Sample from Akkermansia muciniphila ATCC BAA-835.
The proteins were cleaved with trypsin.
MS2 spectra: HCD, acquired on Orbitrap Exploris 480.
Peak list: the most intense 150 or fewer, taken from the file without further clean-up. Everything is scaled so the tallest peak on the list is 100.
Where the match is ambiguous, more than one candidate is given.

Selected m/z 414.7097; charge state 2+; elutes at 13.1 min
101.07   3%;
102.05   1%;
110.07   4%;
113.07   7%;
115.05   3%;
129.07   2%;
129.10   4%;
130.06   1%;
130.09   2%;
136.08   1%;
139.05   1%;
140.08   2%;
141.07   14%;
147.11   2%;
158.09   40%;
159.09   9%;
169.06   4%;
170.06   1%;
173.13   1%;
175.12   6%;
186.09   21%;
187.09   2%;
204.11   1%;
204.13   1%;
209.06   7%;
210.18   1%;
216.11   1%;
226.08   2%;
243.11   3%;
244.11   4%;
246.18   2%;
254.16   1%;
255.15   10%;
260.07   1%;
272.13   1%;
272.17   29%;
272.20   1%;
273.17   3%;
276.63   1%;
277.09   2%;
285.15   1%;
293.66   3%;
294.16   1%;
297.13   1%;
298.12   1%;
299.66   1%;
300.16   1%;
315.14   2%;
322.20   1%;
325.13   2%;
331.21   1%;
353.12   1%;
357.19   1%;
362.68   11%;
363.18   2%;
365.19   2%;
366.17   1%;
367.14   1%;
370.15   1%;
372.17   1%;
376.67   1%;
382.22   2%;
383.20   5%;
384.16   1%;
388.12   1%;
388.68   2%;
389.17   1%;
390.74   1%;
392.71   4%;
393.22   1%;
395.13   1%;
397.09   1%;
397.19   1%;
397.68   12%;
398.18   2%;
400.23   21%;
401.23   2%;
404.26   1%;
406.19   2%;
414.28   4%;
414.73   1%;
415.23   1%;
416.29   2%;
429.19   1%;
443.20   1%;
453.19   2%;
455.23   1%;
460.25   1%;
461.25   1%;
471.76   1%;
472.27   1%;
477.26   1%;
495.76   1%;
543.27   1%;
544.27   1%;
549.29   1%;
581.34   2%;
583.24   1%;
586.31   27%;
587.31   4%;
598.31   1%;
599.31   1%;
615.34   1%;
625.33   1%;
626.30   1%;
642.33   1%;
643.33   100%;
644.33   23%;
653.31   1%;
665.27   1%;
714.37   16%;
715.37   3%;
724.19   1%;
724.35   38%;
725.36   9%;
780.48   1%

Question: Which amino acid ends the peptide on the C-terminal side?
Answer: R (arginine).

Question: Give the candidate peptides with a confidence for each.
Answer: NAGWQPR
Est. probability: 99%

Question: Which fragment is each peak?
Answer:
* 101.07 = immonium Q
* 129.07 = internal AG
* 158.09 = a2
* 159.09 = immonium W
* 169.06 = b2-NH3
* 175.12 = y1
* 186.09 = b2
* 216.11 = internal GW-CO
* 226.08 = b3-NH3
* 243.11 = b3
* 244.11 = internal GW
* 254.16 = y2-H2O
* 255.15 = y2-NH3
* 272.17 = y2
* 273.17 = y2 13C
* 285.15 = y4-NH3++
* 293.66 = y4++
* 294.16 = y4++ 13C
* 315.14 = internal WQ
* 372.17 = internal GWQ
* 382.22 = y3-H2O
* 383.20 = y3-NH3
* 400.23 = y3
* 401.23 = y3 13C
* 406.19 = prec-NH3++
* 429.19 = b4
* 586.31 = y4
* 587.31 = y4 13C
* 643.33 = y5
* 644.33 = y5 13C
* 714.37 = y6
* 715.37 = y6 13C